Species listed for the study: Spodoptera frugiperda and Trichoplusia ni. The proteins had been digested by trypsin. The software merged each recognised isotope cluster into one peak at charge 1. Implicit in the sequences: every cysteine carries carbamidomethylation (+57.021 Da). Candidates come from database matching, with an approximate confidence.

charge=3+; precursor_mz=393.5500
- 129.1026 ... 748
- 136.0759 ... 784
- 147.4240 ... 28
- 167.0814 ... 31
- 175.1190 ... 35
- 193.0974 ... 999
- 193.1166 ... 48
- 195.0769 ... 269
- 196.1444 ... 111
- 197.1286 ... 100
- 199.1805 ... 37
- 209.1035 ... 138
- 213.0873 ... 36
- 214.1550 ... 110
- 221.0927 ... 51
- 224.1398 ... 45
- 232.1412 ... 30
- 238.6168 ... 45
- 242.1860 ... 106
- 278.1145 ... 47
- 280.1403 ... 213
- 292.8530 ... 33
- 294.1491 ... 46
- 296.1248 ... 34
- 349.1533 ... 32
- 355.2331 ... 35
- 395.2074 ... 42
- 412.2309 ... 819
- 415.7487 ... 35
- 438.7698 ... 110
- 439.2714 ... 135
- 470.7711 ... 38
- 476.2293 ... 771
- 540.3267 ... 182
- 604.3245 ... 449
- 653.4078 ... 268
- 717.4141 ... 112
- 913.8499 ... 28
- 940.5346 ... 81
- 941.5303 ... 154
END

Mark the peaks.
y1 = 175.1190 | y2 = 232.1412 | y4 = 476.2293 | y4^2 = 238.6168 | y5 = 604.3245 | y6 = 717.4141 | y7^2 = 415.7487 | b2 = 221.0927 | b3 = 349.1533 | y4-CH4SO = 412.2309 | y5-CH4SO = 540.3267 | y5-NH3^2 = 294.1491 | y6-CH4SO = 653.4078 | y8-NH3 = 941.5303 | a2 = 193.0974 | LK internal = 242.1860 | QLL internal = 355.2331 | Y immonium = 136.0759

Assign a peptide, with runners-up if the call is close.
1) GYQLLKPM(+15.99)GR, probability 99%

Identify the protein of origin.
Synaptic vesicle membrane protein VAT-1 homolog-like isoform X1 (LOC118265748, A0A9R0EHE4, Spodoptera frugiperda), residues 271 to 280; number of other genes with the same peptide: 2.

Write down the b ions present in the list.
b2 and b3.

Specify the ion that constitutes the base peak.
m/z 193.0974 is labelled a2, which refers to the first 2 residues (GY), charge 1+, minus CO.